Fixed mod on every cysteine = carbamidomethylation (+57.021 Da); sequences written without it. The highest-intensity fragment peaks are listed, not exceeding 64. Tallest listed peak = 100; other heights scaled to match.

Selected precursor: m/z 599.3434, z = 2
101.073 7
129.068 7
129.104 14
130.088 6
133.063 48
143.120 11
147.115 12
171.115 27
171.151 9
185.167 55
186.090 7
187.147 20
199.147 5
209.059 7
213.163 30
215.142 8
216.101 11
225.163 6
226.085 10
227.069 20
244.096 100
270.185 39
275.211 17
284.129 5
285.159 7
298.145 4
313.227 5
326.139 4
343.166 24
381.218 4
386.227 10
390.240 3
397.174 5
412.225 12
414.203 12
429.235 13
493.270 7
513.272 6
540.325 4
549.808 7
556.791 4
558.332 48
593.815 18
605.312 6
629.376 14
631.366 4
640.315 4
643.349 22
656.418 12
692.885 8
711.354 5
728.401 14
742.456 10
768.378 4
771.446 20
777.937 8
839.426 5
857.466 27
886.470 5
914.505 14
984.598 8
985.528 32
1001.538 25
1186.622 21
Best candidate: VLGAPEHLYAK
Reliability: 99%
Modifications: none
Molecular formula: C56H88N14O15
Precursor mass error: +14.1 ppm
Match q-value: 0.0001
Protein match: NH(3)-dependent NAD(+) synthetase (nadE, A0A7Z8D0T2)
Location: 199-209
Species: Carnobacterium divergens
Order not shown by the fragments: P5-E6, H7-L8, Y9-A10
Peak labels:
101.073 7 n/a
129.068 7 n/a
129.104 14 y1-H2O
130.088 6 y1-NH3
133.063 48 n/a
143.120 11 n/a
147.115 12 y1
171.115 27 n/a
171.151 9 n/a
185.167 55 a2
186.090 7 n/a
187.147 20 n/a
199.147 5 n/a
209.059 7 n/a
213.163 30 b2
215.142 8 n/a
216.101 11 n/a
225.163 6 n/a
226.085 10 n/a
227.069 20 n/a
244.096 100 n/a
270.185 39 b3
275.211 17 n/a
284.129 5 n/a
285.159 7 n/a
298.145 4 int. APE
313.227 5 n/a
326.139 4 n/a
343.166 24 n/a
381.218 4 y3
386.227 10 n/a
390.240 3 n/a
397.174 5 n/a
412.225 12 n/a
414.203 12 n/a
429.235 13 y7++
493.270 7 y9++
513.272 6 n/a
540.325 4 n/a
549.808 7 y10++
556.791 4 n/a
558.332 48 n/a
593.815 18 n/a
605.312 6 n/a
629.376 14 n/a
631.366 4 y5
640.315 4 int. PEHLY
643.349 22 n/a
656.418 12 n/a
692.885 8 n/a
711.354 5 int. PEHLYA
728.401 14 n/a
742.456 10 n/a
768.378 4 n/a
771.446 20 n/a
777.937 8 n/a
839.426 5 n/a
857.466 27 y7
886.470 5 n/a
914.505 14 n/a
984.598 8 n/a
985.528 32 y9
1001.538 25 n/a
1186.622 21 n/a
Another precursor seems to contribute: DQVAVVGQSGDLAPADKK [z=3] - b2 244.10, y2 275.21, b3 343.17, y3 390.24, b4 414.20, b5 513.27, y5 558.33, y7 742.46, y9 914.51, y10 1001.54, y12 1186.62

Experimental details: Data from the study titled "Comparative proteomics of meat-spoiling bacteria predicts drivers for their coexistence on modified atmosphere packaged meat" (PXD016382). The sample: material: bacterial cells; medium: meat simulation medium; time: exponential growth phase. The sample was digested using trypsin. Mass spectrometer Q Exactive HF-X, fragmentation HCD.